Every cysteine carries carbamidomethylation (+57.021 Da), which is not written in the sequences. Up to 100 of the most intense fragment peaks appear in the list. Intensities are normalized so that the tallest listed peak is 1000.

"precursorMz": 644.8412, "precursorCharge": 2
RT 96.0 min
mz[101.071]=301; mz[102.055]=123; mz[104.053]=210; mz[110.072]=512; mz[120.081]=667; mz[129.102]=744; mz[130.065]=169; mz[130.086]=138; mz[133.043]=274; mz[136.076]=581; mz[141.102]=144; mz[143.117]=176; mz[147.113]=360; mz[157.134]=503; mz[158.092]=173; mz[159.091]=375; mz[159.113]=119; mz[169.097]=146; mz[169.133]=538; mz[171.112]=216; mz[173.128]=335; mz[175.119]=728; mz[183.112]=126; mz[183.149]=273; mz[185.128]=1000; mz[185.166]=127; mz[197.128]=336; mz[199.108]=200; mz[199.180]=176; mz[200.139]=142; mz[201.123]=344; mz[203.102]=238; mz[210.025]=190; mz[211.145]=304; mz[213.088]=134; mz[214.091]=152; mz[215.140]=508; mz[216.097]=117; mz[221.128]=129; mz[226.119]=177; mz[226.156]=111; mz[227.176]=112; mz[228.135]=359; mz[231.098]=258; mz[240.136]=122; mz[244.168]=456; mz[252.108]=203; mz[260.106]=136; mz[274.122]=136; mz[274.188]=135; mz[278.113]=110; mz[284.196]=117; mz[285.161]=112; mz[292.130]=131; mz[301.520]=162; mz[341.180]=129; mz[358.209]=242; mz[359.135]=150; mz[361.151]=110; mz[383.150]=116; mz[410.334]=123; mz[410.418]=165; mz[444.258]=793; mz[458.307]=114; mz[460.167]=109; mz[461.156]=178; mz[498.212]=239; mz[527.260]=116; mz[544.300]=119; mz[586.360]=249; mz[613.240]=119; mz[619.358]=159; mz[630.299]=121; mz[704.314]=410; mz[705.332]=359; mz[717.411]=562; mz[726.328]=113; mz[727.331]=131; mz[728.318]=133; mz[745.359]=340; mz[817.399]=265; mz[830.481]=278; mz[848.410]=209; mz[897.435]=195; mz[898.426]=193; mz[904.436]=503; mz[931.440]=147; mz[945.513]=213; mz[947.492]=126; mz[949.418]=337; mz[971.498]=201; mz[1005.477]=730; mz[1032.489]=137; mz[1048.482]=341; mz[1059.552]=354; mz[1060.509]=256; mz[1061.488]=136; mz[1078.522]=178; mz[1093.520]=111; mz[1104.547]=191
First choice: LAVTSLCWNPK 99%
Formula: C58H93N15O16S
Monoisotopic mass: 1287.6645 Da
Error: +2.6 ppm
Cleavages seen: 8 of 10
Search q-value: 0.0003
Neutral mass: 1287.668 Da
Stretches of unproven order: L1-A2, C7-W8
Peak identities: 129.102 [y1-H2O], 130.086 [y1-NH3], 133.043 [immonium C(cam)], 147.113 [y1], 157.134 [a2], 159.091 [immonium W], 185.128 [b2], 226.156 [y2-H2O], 244.168 [y2], 284.196 [b3], 341.180 [y3-NH3], 358.209 [y3], 361.151 [int(SLC)], 461.156 [int(CWN)], 527.260 [y4-NH3], 704.314 [y5], 817.399 [y6], 904.436 [y7], 1005.477 [y8], 1104.547 [y9]

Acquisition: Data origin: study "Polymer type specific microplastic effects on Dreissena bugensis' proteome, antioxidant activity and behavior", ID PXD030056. The origin of the sample is Dreissena rostriformis bugensis. Recorded for this sample: material: digestive gland. Protease used: trypsin. Acquisition was done on Q Exactive HF-X.